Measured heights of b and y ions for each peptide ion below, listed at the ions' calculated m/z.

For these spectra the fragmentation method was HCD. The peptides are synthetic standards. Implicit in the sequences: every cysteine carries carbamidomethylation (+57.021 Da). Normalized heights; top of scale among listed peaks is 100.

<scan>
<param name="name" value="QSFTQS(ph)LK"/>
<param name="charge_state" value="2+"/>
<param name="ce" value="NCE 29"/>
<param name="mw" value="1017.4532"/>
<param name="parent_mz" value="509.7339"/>
<peak_mz>147.113 216.098 260.197 328.654 402.189 427.195 555.254 656.302 803.370 890.402</peak_mz>
<intensity>100 24 39 18 26 38 28 94 44 34</intensity>
<assignment>"y1" "b2" "y2" "y5(2+)" "y6(2+)" "y3" "y4" "y5" "y6" "y7"</assignment>
</scan>

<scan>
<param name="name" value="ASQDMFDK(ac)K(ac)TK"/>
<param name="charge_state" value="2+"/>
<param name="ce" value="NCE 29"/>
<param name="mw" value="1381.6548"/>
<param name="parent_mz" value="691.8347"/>
<peak_mz>147.113 159.076 248.160 287.135 402.162 418.266 425.737 491.257 533.202 588.372 612.800 656.316 680.271 703.398 795.298 850.467 981.507 1096.534 1224.593</peak_mz>
<intensity>10 11 18 3 26 25 8 4 8 34 11 6 2 63 1 100 54 89 7</intensity>
<assignment>"y1" "b2" "y2" "b3" "b4" "y3" "y6(2+)" "y7(2+)" "b5" "y4" "y9(2+)" "y10(2+)" "b6" "y5" "b7" "y6" "y7" "y8" "y9"</assignment>
</scan>

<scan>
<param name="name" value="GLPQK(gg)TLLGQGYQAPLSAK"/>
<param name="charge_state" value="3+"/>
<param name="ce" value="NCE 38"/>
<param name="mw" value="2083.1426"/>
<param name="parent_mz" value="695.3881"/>
<peak_mz>147.113 171.113 218.150 258.163 305.182 319.685 370.208 418.266 426.751 515.319 586.356 638.362 714.414 739.410 852.494 877.478 934.499 957.526 1062.558 1119.579 1232.663 1345.747 1446.795</peak_mz>
<intensity>11 9 10 2 34 1 3 7 1 100 50 5 21 7 8 10 28 1 2 12 4 1 2</intensity>
<assignment>"y1" "b2" "y2" "y5(2+)" "y3" "b5(2+)" "b6(2+)" "y4" "b7(2+)" "y5" "y6" "b5" "y7" "b6" "b7" "y8" "y9" "y17(2+)" "y10" "y11" "y12" "y13" "y14"</assignment>
</scan>

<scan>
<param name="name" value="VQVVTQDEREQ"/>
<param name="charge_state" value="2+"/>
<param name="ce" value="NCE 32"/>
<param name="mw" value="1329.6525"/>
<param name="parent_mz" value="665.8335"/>
<peak_mz>147.076 228.134 327.203 426.271 432.220 453.202 527.319 561.263 676.290 804.348 905.396 1004.464 1103.533</peak_mz>
<intensity>5 100 39 3 10 2 1 32 16 18 72 58 66</intensity>
<assignment>"y1" "b2" "b3" "b4" "y3" "y7(2+)" "b5" "y4" "y5" "y6" "y7" "y8" "y9"</assignment>
</scan>

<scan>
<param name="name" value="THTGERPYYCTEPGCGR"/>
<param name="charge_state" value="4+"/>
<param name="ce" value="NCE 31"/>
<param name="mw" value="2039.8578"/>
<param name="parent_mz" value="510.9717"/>
<peak_mz>175.119 232.140 239.114 273.626 340.162 341.667 392.171 449.193 471.725 526.226 546.245 553.257 633.272 675.288 682.327 683.796 748.317 942.443 1105.506</peak_mz>
<intensity>3 3 30 39 5 1 6 23 27 1 100 18 11 8 1 5 2 1 2</intensity>
<assignment>"y1" "y2" "b2" "y5(2+)" "b3" "b6(2+)" "y3" "y4" "b8(2+)" "b5" "y5" "b9(2+)" "b10(2+)" "y6" "b6" "b11(2+)" "b12(2+)" "b8" "b9"</assignment>
</scan>

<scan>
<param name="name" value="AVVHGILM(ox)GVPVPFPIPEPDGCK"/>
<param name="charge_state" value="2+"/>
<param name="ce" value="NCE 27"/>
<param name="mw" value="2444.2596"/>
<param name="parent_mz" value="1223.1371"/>
<peak_mz>364.165 407.240 464.262 576.245 577.346 690.430 802.340 837.465 894.487 993.555 1012.477 1020.021 1088.550 1138.084 1189.676 1256.598 1433.797 1452.719 1608.809 1643.934 1755.844 1868.928 1870.030</peak_mz>
<intensity>20 16 9 40 20 18 100 15 9 82 31 4 19 7 36 47 12 64 10 28 5 8 12</intensity>
<assignment>"y3" "b4" "b5" "y5" "b6" "b7" "y7" "b8" "b9" "b10" "y9" "y19(2+)" "y20(2+)" "y21(2+)" "b12" "y11" "b14" "y13" "y15" "b16" "y16" "y17" "b18"</assignment>
</scan>

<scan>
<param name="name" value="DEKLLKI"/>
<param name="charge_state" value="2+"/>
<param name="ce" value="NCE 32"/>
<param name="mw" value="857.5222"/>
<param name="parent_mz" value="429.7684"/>
<peak_mz>132.102 245.077 260.197 307.734 364.221 372.255 373.172 373.281 486.256 486.365 599.340 614.460 727.435 743.503</peak_mz>
<intensity>70 19 73 17 4 23 27 29 100 27 61 47 17 6</intensity>
<assignment>"y1" "b2" "y2" "y5(2+)" "b6(2+)" "y6(2+)" "b3" "y3" "b4" "y4" "b5" "y5" "b6" "y6"</assignment>
</scan>

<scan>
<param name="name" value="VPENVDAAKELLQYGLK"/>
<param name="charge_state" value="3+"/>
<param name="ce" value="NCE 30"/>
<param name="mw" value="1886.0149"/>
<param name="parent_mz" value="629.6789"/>
<peak_mz>147.113 197.128 260.197 317.218 326.171 361.216 480.282 527.264 608.340 674.877 704.378 721.424 724.411 781.433 834.508 845.954 894.481 963.551 1053.521</peak_mz>
<intensity>24 18 7 26 32 3 37 5 52 9 4 100 6 17 70 16 45 78 6</intensity>
<assignment>"y1" "b2" "y2" "y3" "b3" "y6(2+)" "y4" "b10(2+)" "y5" "y12(2+)" "b13(2+)" "y6" "y13(2+)" "y14(2+)" "y7" "y15(2+)" "y16(2+)" "y8" "b10"</assignment>
</scan>

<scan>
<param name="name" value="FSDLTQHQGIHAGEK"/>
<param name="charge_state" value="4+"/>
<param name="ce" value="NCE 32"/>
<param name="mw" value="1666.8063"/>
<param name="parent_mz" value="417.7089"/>
<peak_mz>147.113 235.108 271.140 276.155 326.170 333.177 350.135 356.193 402.539 404.214 420.222 440.234 488.752 507.587 541.273 552.781 564.278 603.305 654.357 659.847 711.378 717.360 839.437 976.496</peak_mz>
<intensity>43 20 27 11 7 44 7 6 14 85 7 11 100 7 64 7 8 83 10 39 68 14 34 48</intensity>
<assignment>"y1" "b2" "y5(2+)" "y2" "y9(3+)" "y3" "b3" "y7(2+)" "y11(3+)" "y4" "y8(2+)" "y12(3+)" "y9(2+)" "y14(3+)" "y5" "y10(2+)" "b10(2+)" "y11(2+)" "y6" "y12(2+)" "y7" "y13(2+)" "y8" "y9"</assignment>
</scan>

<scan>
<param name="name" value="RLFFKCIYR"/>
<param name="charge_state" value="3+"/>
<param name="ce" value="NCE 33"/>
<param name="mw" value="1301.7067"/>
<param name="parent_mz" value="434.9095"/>
<peak_mz>175.119 270.192 338.182 417.261 451.266 564.329 611.297 692.424 739.392 886.460</peak_mz>
<intensity>100 16 27 33 34 35 98 15 14 11</intensity>
<assignment>"y1" "b2" "y2" "b3" "y3" "b4" "y4" "b5" "y5" "y6"</assignment>
</scan>

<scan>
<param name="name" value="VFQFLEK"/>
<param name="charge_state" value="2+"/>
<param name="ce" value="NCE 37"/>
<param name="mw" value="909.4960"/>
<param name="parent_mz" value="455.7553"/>
<peak_mz>147.113 247.144 276.155 375.203 389.239 536.308 664.366 811.435</peak_mz>
<intensity>84 27 27 9 100 87 27 36</intensity>
<assignment>"y1" "b2" "y2" "b3" "y3" "y4" "y5" "y6"</assignment>
</scan>

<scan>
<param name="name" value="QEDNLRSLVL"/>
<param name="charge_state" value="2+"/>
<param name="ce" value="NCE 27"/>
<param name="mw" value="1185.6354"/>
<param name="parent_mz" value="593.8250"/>
<peak_mz>132.102 231.170 258.108 373.135 378.685 422.201 478.743 487.178 528.278 587.388 700.472 756.363 814.515 843.396 929.541 956.480 1055.548 1058.584</peak_mz>
<intensity>65 71 24 4 2 12 84 2 82 37 14 14 22 10 100 82 33 24</intensity>
<assignment>"y1" "y2" "b2" "b3" "b6(2+)" "b7(2+)" "b8(2+)" "b4" "b9(2+)" "y5" "y6" "b6" "y7" "b7" "y8" "b8" "b9" "y9"</assignment>
</scan>